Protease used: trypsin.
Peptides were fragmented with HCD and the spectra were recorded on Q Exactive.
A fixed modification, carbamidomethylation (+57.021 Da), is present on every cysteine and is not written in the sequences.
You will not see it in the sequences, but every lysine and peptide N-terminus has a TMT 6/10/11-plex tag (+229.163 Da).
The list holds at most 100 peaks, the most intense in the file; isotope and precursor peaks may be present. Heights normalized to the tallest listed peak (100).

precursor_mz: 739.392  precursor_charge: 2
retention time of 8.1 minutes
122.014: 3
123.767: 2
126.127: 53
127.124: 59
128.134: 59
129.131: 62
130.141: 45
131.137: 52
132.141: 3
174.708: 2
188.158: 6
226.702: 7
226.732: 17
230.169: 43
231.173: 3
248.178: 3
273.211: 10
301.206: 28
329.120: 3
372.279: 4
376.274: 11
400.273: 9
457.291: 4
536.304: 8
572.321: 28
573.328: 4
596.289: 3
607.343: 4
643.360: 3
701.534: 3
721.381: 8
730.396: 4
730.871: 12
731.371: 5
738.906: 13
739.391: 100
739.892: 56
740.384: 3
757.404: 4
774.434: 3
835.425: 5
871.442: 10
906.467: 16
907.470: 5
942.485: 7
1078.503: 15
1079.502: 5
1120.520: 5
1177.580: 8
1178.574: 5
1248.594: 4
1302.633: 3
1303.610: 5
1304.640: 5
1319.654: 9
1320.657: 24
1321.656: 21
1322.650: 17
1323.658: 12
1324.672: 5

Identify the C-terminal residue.
Lysine, i.e. K.

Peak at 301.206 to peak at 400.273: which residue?
Difference 99.067, in line with valine (V) (residue mass 99.068).

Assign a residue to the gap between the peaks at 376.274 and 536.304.
That is a gap of 160.030, so it matches cysteine (C) with carbamidomethylation (residue mass 160.031).

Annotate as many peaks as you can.
376.274: y1, 536.304: y2, 607.343: y3, 721.381: y4, 835.425: y5, 906.467: y6, 1078.503: y8, 1177.580: y9, 301.206: b1, 400.273: b2, 457.291: b3, 572.321: b4, 643.360: b5, 757.404: b6, 871.442: b7, 942.485: b8, 273.211: a1, 372.279: a2, 730.396: precursor-H2O²⁺, 730.871: precursor-NH3²⁺, 739.391: precursor²⁺, 230.169: tag ion, 126.127: tag reporter, 127.124: tag reporter, 128.134: tag reporter, 129.131: tag reporter, 130.141: tag reporter, 131.137: tag reporter, 132.141: tag reporter iso1, 231.173: tag ion iso1, 573.328: b4 iso1, 731.371: precursor-NH3²⁺ iso1, 739.892: precursor²⁺ iso1, 740.384: precursor²⁺ iso2, 907.470: y6 iso1, 1079.502: y8 iso1, 1178.574: y9 iso1

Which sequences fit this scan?
1. AVGDANNACK: near certain, 99%

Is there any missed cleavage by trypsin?
None present.

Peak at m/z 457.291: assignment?
The signal at m/z 457.291 corresponds to b3, namely the first 3 residues (AVG), charge 1+.

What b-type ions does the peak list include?
b1, b2, b3, b4, b5, b6, b7 and b8.

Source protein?
Protein DUF642 L-GALACTONO-1,4-LACTONE-RESPONSIVE GENE 2 (DGR2, Q94F20), residues 285 to 294; it is shared, with other genes numbering 1.